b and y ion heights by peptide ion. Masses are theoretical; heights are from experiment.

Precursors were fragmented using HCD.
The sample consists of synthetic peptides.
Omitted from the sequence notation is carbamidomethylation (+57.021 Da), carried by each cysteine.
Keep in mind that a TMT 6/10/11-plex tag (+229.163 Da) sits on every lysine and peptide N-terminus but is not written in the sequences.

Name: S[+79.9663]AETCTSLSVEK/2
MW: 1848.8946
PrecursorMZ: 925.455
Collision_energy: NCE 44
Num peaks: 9
376.276 999 y1
397.169 260 b1
505.318 490 y2
597.248 40 b3
604.387 200 y3
691.419 330 y4
804.503 90 y5
891.535 110 y6
992.583 60 y7

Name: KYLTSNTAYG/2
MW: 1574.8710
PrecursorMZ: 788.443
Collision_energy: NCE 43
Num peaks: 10
239.103 242 y2
526.331 505 b5^2
583.353 999 b6^2
587.428 599 b1
633.877 116 b7^2
750.491 221 b2
863.576 158 b3
964.623 105 b4
1051.655 74 b5
1165.698 84 b6

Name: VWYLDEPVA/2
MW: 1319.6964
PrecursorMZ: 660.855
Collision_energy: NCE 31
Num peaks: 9
189.123 50 y2
286.176 390 y3
329.239 70 b1
515.318 90 b2
643.330 20 y6
678.381 230 b3
791.465 210 b4
906.492 410 b5
1035.535 999 b6